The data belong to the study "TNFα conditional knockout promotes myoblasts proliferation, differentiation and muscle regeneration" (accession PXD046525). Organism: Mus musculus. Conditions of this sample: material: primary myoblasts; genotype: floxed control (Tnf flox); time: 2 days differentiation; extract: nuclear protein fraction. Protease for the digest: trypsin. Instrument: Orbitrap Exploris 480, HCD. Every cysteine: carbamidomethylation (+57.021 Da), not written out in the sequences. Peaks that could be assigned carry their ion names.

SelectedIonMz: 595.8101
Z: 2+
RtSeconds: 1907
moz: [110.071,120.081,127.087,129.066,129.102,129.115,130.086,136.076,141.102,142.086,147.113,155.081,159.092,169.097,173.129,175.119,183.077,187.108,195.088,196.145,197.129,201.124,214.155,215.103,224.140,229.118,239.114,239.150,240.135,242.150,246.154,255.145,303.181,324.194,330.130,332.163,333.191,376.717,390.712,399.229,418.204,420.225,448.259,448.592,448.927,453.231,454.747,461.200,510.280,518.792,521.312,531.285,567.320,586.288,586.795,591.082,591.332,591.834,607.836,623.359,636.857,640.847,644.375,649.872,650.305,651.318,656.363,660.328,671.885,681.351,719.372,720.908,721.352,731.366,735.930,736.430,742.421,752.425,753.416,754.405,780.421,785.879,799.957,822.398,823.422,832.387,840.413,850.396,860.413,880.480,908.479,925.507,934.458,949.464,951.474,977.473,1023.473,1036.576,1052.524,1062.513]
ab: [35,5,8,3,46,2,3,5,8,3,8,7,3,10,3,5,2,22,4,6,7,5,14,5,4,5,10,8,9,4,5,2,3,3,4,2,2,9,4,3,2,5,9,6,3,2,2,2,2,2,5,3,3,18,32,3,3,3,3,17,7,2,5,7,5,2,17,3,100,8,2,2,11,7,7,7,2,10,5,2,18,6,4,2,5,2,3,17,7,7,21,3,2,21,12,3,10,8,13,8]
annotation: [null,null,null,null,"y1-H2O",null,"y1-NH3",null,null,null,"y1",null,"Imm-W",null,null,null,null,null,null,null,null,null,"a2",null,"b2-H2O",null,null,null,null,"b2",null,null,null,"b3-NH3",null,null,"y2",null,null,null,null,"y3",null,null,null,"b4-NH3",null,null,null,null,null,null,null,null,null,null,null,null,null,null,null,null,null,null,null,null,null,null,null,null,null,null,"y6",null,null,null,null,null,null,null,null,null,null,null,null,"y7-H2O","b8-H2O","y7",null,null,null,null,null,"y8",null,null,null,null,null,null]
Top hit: QIVEATESWK (very strong, 99%)
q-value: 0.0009; Source protein: Intercellular adhesion molecule 2 (Icam2, P35330); Measured neutral mass: 1189.606 Da